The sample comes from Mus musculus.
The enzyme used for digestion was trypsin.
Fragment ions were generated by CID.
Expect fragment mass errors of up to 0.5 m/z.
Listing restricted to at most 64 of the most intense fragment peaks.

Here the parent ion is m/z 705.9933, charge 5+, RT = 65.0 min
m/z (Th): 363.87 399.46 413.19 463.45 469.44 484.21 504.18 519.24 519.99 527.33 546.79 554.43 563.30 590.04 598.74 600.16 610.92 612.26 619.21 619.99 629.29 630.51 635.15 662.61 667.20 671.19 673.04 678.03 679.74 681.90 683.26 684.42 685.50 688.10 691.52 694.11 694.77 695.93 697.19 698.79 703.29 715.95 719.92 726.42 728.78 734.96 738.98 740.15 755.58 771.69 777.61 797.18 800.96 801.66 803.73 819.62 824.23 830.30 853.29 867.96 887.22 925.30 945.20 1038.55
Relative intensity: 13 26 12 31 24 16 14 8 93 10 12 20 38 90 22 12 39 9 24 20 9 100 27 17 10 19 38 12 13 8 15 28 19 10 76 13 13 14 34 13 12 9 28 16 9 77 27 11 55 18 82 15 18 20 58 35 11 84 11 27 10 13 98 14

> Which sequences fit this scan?
[+229.1629]-ILAAQAQLSAQGGAQPSVEAPAPPRPTATQLTR [near certain, 99%]

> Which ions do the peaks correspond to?
y15^2 (803.73) | y16^2 (853.29) | y18^2 (945.20) | y18^3 (630.51) | y19^3 (673.04) | y22^3 (734.96) | y23^3 (777.61) | y25^3 (830.30) | b3 (527.33) | b5 (726.42) | b8 (1038.55) | b16^2 or y26^3 (867.96)

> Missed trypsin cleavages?
No, none.

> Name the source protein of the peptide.
Mitochondrial glutamate carrier 1 (Slc25a22, Q9D6M3), residues 143 to 175.

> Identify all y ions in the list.
y15, y16, y18, y19, y22, y23 and y25.

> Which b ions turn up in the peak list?
b3, b5 and b8.